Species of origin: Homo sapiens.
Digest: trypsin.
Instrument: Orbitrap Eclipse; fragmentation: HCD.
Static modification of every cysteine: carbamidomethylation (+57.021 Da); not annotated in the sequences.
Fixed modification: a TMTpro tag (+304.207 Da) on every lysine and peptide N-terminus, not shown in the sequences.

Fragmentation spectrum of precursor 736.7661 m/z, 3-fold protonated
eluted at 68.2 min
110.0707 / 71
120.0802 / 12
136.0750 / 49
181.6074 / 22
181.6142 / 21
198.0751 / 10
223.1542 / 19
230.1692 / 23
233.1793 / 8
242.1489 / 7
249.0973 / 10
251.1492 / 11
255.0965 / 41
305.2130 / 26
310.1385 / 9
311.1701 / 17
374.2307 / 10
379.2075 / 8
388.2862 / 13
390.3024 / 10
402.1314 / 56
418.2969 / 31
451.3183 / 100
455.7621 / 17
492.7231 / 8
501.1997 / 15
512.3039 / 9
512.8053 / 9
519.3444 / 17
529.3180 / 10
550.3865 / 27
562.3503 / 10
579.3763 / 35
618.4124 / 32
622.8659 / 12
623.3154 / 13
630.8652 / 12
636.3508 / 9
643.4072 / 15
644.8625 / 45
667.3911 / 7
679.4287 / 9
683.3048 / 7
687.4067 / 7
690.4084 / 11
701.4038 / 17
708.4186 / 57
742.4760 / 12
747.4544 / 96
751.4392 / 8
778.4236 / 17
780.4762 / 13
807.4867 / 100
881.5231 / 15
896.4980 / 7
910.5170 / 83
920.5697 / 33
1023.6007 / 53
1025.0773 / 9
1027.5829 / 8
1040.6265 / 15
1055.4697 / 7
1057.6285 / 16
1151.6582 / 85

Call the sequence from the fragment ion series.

Precursor neutral mass is 2207.276 Da (m/z 736.7661, charge state 3+).

The y series goes from the C-terminus, and its starting value is water plus a proton (19.018):
y1 451.3183: +432.3005 = K(+304.21)
y2 579.3763: +128.0580 = Q
y3 708.4186: +129.0423 = E
y4 807.4867: +99.0681 = V
y5 920.5697: +113.0830 = L/I
y6 1057.6285: +137.0588 = H
MH+ minus the last y ion: 1150.66 = a gap (residues unknown)

With a proton (1.007) as the starting point, the b ladder from the N-terminus reads:
b1 418.2969: +417.2896 = L/I with the terminal +304.21
b2 519.3444: +101.0475 = T
b3 618.4124: +99.0680 = V
b4 747.4544: +129.0420 = E
b5 910.5170: +163.0626 = Y
b6 1023.6007: +113.0837 = L/I
b7 1151.6582: +128.0575 = Q

Answer: the peptide is ITVEYLQHIVEQK, with calculated mass 2207.281 Da. Caveat: nothing in these steps tells L from I.

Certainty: firm, 99%
Peak identities:
451.32: y1+ +K
579.38: y2+ +Q
708.42: y3+ +E
807.49: y4+ +V
920.57: y5+ +I
1057.63: y6+ +H
529.32: y6++
418.30: b1+ +I
519.34: b2+ +T
618.41: b3+ +V
747.45: b4+ +E
910.52: b5+ +Y
1023.60: b6+ +L
1151.66: b7+ +Q
644.86: b8++ +H
701.40: b9++ +I
562.35: y2-NH3+
690.41: y3-H2O+
636.35: b8-NH3++
390.30: a1+
223.15: HI-CO internal
242.15: LQ internal
251.15: HI internal
379.21: LQH internal
110.07: imm H
136.08: imm Y
305.21: cleaved tag